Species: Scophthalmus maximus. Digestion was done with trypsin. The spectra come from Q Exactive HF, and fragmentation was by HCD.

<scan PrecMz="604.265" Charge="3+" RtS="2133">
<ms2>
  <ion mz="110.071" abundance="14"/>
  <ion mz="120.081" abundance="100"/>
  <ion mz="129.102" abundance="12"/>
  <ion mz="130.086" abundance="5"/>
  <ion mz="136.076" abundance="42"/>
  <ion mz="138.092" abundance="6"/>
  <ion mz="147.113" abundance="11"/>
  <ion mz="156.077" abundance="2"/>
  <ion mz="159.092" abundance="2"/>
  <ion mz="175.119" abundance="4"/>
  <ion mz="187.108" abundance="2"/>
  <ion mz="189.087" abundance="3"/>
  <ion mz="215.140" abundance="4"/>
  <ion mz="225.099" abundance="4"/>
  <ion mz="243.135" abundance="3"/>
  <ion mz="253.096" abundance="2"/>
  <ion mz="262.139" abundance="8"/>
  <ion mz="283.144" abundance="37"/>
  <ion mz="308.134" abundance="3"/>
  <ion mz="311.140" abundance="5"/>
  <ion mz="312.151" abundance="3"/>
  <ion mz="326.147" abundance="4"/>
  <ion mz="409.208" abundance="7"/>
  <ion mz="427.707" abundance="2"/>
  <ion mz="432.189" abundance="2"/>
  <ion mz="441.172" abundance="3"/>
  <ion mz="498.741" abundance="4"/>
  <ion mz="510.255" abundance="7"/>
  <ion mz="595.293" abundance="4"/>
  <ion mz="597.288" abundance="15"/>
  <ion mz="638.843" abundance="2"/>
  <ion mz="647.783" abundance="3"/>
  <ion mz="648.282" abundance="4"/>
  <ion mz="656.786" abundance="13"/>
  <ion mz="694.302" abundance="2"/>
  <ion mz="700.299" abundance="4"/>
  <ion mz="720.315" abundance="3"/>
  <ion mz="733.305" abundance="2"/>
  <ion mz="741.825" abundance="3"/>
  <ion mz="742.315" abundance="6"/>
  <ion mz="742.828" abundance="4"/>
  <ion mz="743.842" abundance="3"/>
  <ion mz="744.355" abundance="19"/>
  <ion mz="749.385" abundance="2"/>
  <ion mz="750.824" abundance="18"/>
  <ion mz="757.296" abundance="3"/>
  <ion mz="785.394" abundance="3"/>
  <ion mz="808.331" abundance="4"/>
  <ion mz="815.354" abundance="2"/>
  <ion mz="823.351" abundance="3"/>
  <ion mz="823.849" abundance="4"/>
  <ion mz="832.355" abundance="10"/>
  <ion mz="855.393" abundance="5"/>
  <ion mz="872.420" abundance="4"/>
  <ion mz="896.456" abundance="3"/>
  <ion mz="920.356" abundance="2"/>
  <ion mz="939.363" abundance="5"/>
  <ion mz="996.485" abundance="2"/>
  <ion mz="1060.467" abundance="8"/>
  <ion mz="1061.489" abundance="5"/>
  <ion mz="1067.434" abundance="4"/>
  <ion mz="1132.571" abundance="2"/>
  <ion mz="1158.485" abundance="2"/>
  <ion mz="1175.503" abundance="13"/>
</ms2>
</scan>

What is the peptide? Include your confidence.
FYTSHN(deam)GMQFSTFDK
Reliability: firm
Next best: none found

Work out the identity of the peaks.
y1+ +K 147.113, y2+ +D 262.139, y3+ +F 409.208, y4+ +T 510.255, y5+ +S 597.288, y6+ +F 744.355, y7+ +Q 872.420, y9+ +GM 1060.467, y10+ +N(deam) 1175.503, y11++ +H 656.786, y12++ +S 700.299, y13++ +T 750.824, y14++ +Y 832.355, b2+ +FY 311.140, b7+ 808.331, b8+ +M 939.363, b9+ +Q 1067.434, y1-H2O+ 129.102, y1-NH3+ 130.086, y7-NH3+ 855.393, y7-H2O++ 427.707, y10-NH3+ 1158.485, y11-H2O++ 647.783, y13-H2O++ 741.825, y13-NH3++ 742.315, y14-H2O++ 823.351, a2+ 283.144, internal TS 189.087, internal SH 225.099, internal TSH-H2O 308.134, internal TSH 326.147, internal TSHN(deam) 441.172, imm. H 110.071, imm. F 120.081, imm. Y 136.076, y14-H2O++ M+1 823.849